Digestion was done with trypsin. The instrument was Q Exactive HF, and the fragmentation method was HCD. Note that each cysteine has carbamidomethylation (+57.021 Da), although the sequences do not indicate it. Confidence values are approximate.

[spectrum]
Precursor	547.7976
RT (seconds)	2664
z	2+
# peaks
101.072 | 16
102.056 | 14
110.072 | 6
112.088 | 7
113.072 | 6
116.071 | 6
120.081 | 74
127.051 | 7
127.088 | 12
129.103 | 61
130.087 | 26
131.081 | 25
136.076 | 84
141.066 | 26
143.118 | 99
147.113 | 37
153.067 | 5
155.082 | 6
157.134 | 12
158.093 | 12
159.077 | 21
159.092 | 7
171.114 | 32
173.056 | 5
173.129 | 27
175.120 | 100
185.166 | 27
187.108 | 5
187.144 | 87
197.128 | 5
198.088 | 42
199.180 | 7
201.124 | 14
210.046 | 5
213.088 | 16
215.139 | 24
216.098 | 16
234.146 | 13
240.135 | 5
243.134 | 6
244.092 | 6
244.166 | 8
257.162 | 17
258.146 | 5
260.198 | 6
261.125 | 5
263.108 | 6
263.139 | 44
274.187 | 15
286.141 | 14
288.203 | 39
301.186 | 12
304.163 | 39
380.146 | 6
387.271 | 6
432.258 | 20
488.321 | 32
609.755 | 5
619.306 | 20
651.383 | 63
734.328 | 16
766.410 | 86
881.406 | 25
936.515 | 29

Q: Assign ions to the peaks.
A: 175.120 is y1 +R, 274.187 is y2 +V, 387.271 is y3 +I, 488.321 is y4 +T, 651.383 is y5 +Y, 766.410 is y6 +D, 936.515 is y8 +GL, 159.077 is b2 +AS, 216.098 is b3 +G, 158.093 is y1-NH3, 257.162 is y2-NH3, 141.066 is b2-H2O, 198.088 is b3-H2O, 131.081 is a2, 240.135 is internal-SGL-H2O, 258.146 is internal-SGL, 286.141 is internal-GLD, 380.146 is internal-DYT, 112.088 is imm R-NH3, 136.076 is imm Y

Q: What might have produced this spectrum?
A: ASGLDYTIVR - very high, 99%

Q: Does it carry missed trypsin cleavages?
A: None were missed.